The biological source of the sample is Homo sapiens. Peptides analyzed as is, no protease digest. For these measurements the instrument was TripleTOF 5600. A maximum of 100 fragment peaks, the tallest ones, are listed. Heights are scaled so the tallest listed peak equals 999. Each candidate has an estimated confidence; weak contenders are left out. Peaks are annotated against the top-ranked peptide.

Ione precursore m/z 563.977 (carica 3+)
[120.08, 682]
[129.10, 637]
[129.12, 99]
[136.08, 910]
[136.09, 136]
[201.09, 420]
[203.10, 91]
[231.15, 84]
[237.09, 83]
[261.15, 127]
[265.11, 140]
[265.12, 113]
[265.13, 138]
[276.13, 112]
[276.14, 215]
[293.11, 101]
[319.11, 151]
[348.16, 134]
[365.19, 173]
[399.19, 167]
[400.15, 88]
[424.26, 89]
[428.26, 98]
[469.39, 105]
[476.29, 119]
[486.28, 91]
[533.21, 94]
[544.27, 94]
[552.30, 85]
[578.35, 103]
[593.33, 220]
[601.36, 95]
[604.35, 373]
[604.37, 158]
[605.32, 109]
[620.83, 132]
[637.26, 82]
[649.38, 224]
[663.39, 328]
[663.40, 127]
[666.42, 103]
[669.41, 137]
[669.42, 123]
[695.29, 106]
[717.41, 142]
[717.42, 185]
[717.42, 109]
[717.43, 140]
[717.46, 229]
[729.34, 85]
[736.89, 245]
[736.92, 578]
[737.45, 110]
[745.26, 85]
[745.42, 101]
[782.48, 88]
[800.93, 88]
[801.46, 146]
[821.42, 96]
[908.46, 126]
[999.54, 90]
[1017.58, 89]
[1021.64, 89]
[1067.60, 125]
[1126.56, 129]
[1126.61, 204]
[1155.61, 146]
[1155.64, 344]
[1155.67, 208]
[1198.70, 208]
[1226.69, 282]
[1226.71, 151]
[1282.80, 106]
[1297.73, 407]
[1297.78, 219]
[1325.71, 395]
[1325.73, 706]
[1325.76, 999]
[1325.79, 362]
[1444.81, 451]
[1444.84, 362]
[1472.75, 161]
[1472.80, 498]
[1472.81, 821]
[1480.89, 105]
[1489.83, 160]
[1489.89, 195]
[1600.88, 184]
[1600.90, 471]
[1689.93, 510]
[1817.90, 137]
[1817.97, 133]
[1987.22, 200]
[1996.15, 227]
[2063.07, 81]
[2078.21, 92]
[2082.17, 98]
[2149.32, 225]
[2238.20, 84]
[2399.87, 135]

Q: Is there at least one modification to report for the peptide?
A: The answer is no.

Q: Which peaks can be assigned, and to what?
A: [(365.19, "y3"), (908.46, "y8"), (428.26, "b4"), (669.41, "b7"), (782.48, "b8"), (999.54, "b10"), (1155.64, "b11"), (1226.69, "b12"), (1325.76, "b13"), (663.39, "b13++"), (1472.81, "b14"), (736.92, "b14++"), (1600.88, "b15"), (800.93, "b15++"), (201.09, "y2-NH3"), (348.16, "y3-NH3"), (605.32, "b12-NH3++"), (1689.93, "prec"), (120.08, "imm F")]

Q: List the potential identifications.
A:
#1 ALSRIAGLCNRAVFQA (almost certain)

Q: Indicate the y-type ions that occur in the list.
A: y3 and y8.

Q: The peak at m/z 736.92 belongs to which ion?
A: At m/z 736.92: b14++, corresponding to the first 14 residues (ALSRIAGLCNRAVF), charge 2+.

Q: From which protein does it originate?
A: Sodium/potassium-transporting ATPase subunit alpha-1 (ATP1A1, P05023), residues 420 to 435.

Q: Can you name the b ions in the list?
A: b4, b7, b8, b10, b11, b12, b13, b14 and b15.